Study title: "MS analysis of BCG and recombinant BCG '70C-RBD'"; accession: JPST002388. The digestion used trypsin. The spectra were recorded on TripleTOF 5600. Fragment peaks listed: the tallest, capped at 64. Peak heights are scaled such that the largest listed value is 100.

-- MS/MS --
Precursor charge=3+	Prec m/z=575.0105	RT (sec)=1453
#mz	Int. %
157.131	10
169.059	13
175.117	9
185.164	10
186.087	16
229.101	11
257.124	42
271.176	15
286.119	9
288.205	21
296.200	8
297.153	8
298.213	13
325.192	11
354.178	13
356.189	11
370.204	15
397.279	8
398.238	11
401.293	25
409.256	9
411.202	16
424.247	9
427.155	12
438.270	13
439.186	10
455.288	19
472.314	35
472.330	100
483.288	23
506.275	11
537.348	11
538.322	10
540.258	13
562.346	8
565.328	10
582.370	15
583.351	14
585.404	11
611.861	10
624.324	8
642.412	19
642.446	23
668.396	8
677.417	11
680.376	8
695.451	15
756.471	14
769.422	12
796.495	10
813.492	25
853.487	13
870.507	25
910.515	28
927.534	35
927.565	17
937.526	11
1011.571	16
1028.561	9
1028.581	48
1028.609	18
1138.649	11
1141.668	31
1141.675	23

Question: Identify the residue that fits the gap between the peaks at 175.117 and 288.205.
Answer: The separation is 113.088, consistent with leucine or isoleucine (L/I) at residue mass 113.084.

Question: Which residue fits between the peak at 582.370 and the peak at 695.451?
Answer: The residue mass of leucine or isoleucine (L/I) is 113.084, which matches the gap of 113.081.

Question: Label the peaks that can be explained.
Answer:
b2-NH3	169.059
y1	175.117
b2	186.087
b3	257.124
y2-NH3	271.176
internal GGGN	286.119
y2	288.205
internal ALI	298.213
internal NGIA	356.189
b4	370.204
internal ALIV	397.279
y3	401.293
y4-NH3	455.288
y4	472.330
b5	483.288
y11-NH3++	506.275
y12-H2O++	562.346
b6-NH3	565.328
b6	582.370
y5	585.404
y13-H2O++	611.861
y6	642.446
y14-H2O++	668.396
y14++	677.417
b7	695.451
y7	756.471
b8	796.495
y8	813.492
b9	853.487
y9	870.507
b10	910.515
y10	927.534
y11-NH3	1011.571
y11	1028.581
b13	1138.649
y12	1141.668

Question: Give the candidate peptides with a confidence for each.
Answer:
- GQALIVLTGGGNGIALLR 0.99

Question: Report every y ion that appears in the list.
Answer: y1, y2, y3, y4, y5, y6, y7, y8, y9, y10, y11, y12 and y14.

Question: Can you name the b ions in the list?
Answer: b2, b3, b4, b5, b6, b7, b8, b9, b10 and b13.

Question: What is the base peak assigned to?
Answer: Peak m/z 472.330 -> y4: the last 4 residues (ALLR), charge 1+.

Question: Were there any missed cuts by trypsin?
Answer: Missed cleavages: none.